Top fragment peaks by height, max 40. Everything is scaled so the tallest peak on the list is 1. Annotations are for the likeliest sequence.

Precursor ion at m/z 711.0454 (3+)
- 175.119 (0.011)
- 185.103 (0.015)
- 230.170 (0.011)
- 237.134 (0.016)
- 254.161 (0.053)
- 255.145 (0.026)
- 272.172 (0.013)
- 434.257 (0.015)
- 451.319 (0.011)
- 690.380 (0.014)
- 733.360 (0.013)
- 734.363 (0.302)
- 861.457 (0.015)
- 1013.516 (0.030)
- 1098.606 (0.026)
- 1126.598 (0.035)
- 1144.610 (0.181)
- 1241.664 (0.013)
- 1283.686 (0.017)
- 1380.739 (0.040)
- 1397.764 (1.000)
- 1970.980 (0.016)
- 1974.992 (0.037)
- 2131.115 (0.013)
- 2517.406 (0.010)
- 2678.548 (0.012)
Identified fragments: y1+ (175.119), y2-H2O+ (254.161), y2-NH3+ (255.145), y2+ (272.172), b1+ (434.257), y12-H2O++ (690.380), b4+ (734.363), y7+ (861.457), y10-H2O+ (1126.598), y10+ (1144.610), y11-NH3+ (1283.686), y12+ (1397.764), precursor+ (2131.115)
ID: (+304.21)-ENADPRPSVQFSNLPR 0.90
Error: +0.1 ppm
Matched intensity: 87%
Bond coverage: 6 of 15
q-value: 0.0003
Organism: Rattus norvegicus
Measured neutral mass: 2130.114 Da
Order taken from the database: N2-D4, P5-R6, P7-V9, Q10-L14

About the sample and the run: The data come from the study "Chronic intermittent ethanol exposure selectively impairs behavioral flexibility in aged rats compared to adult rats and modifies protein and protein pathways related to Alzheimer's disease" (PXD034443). Source organism: Rattus norvegicus. Conditions of this sample: material: hippocampus; time: young adult (8 weeks old at start); tmt mix: ethanol gavage and water gavage rats; fraction: 19. Digested with trypsin. Instrument used: Q Exactive HF.